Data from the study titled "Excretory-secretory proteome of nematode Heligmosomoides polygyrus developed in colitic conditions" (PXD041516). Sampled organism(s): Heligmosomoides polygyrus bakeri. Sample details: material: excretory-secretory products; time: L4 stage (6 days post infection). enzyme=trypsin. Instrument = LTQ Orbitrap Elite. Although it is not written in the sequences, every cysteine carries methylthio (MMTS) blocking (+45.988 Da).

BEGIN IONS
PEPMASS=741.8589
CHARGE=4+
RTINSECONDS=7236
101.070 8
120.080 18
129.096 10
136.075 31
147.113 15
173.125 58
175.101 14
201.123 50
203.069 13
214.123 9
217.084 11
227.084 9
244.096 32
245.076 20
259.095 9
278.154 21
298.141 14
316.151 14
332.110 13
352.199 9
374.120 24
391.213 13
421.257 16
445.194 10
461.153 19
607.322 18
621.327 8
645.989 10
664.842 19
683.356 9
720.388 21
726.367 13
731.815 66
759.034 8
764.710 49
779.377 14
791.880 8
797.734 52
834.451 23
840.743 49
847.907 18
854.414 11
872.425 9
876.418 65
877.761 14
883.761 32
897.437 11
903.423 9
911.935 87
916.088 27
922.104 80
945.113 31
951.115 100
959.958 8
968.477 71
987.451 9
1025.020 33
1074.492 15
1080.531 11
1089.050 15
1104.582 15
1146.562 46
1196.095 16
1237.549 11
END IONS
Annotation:
421.257 → y3 +FVR
607.322 → y5 +AD
834.451 → y7 +NI
1104.582 → y10 +GNV
621.327 → y11++ +H
664.842 → y12++ +S
779.377 → y14++ +ND
847.907 → y15++ +H
876.418 → y16++ +G
911.935 → y17++ +A
968.477 → y18++ +L
645.989 → y18+++
1025.020 → y19++ +L
1089.050 → y20++ +Q
726.367 → y20+++
1146.562 → y21++ +D
764.710 → y21+++
1196.095 → y22++ +V
797.734 → y22+++
840.743 → y23+++ +E
883.761 → y24+++ +E
922.104 → y25+++ +D
951.115 → y26+++ +S
201.123 → b2 +LS
316.151 → b3 +D
445.194 → b4 +E
903.423 → y17-NH3++
959.958 → y18-NH3++
1080.531 → y20-NH3++
298.141 → b3-H2O
217.084 → internal DE-CO
245.076 → internal DE
259.095 → internal EE
332.110 → internal SDE
374.120 → internal DEE
461.153 → internal SDEE
101.070 → Imm-Q
120.080 → Imm-F
First choice: LSDEEVDQLLAGHNDSHGNVNIADFVR
Chance of being right: 0.99
Modified residues: none
Elemental formula: C125H194N38O46
Precursor error: +1.9 ppm
Cleavages seen: 19 of 26
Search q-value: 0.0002
Precursor neutral mass: 2963.406 Da
Residues the ladder does not order: N14-D15, G18-V20, N21-I22, A23-D24, F25-R27